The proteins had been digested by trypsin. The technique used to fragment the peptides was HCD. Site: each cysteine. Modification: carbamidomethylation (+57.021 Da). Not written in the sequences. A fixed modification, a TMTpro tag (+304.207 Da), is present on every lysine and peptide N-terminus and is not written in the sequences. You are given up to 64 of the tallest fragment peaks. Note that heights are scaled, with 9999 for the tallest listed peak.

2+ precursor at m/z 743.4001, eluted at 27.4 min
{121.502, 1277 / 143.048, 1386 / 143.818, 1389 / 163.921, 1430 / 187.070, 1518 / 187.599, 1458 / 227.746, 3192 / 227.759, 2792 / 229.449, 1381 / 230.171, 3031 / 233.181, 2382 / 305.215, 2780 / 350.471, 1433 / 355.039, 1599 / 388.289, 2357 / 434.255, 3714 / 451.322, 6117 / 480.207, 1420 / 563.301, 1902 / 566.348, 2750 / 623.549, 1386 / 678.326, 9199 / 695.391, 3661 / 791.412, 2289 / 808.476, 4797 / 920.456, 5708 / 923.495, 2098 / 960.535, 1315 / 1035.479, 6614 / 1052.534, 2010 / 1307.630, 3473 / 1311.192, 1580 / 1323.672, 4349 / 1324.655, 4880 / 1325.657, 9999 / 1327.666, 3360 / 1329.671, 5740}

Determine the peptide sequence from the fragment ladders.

Taking the precursor at m/z 743.4001 with its charge of 2+, we get a neutral mass of 1484.786 Da.

The y series is read from the C-terminus and starts from water plus a proton (19.018):
y1 451.322: +432.304 = K(+304.21)
y2 566.348: +115.026 = D
y3 695.391: +129.043 = E
y4 808.476: +113.085 = L/I
y5 923.495: +115.019 = D
y6 1052.534: +129.039 = E
From: last y ion; to: whole peptide (MH+); difference: 433.26 = E with the terminal +304.21

b ladder from the N-terminus, baseline proton = 1.007:
b1 434.255: +433.248 = E with the terminal +304.21
b2 563.301: +129.046 = E
b3 678.326: +115.025 = D
b4 791.412: +113.086 = L/I
b5 920.456: +129.044 = E
b6 1035.479: +115.023 = D
Step from the final b ion to the whole peptide (MH+ - H2O): 432.30 = K(+304.21)

EEDLEDK, calculated mass 1484.786 Da, is the peptide that was matched. The ladders do not distinguish L from I.

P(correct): 0.99
What each peak is:
m/z 305.215: tag ion
m/z 434.255: b1
m/z 451.322: y1
m/z 563.301: b2
m/z 566.348: y2
m/z 678.326: b3
m/z 695.391: y3
m/z 791.412: b4
m/z 808.476: y4
m/z 920.456: b5
m/z 923.495: y5
m/z 1035.479: b6
m/z 1052.534: y6